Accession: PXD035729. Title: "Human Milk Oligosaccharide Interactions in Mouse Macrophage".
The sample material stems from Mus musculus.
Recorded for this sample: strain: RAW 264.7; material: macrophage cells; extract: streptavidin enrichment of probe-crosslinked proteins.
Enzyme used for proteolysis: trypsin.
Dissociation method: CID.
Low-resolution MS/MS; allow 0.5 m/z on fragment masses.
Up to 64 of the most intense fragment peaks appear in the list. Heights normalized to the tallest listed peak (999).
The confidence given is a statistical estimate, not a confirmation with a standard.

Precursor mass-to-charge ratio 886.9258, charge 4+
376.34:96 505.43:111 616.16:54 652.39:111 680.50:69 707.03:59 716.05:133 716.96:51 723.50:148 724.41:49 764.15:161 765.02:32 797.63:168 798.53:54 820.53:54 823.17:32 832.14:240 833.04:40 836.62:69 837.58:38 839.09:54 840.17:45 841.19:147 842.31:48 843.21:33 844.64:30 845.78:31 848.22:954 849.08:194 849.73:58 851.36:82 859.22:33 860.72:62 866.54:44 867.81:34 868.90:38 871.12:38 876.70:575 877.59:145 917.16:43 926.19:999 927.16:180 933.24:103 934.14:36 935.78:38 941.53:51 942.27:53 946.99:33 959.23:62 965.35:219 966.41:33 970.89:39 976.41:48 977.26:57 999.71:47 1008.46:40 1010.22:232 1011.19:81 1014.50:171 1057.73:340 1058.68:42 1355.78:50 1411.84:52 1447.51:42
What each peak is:
y1 +K(tmt) 376.34
y2 +E 505.43
y3 +M(ox) 652.39
y4 +A 723.50
y5 +L 836.62
y6 +Y 999.71
y11++ 764.15
y13++ +PA 848.22
y14++ +G 876.70
y15++ +I 933.24
y17++ +YS 1057.73
b10++ 680.50
b11++ +A 716.05
b12++ +Y 797.63
b13++ +S 841.19
b15++ +IG 926.19
b17++ +PA 1010.22
b25++ 1447.51
b13-H2O++ 832.14
y4 isotope 724.41
y5 isotope 837.58
Peptide: (tmt)-NSMHVDMADEAYSIGPAPSQQSYLAM(ox)EK(tmt) (very strong)
PTMs: a TMT 6/10/11-plex tag on the N-terminus, oxidation on M26 and a TMT 6/10/11-plex tag on K28; Chemical formula: C146[13C]8H240N36[15N]2O51S3; Calculated mass: 3543.6726 Da; Error: +0.4 ppm; Share of listed intensity explained: 64%; Bond coverage: 13 of 27; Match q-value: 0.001; Protein: Methylcrotonoyl-CoA carboxylase subunit alpha, mitochondrial (Mccc1, Q99MR8); Taxon: Mus musculus; Precursor neutral mass: 3543.674 Da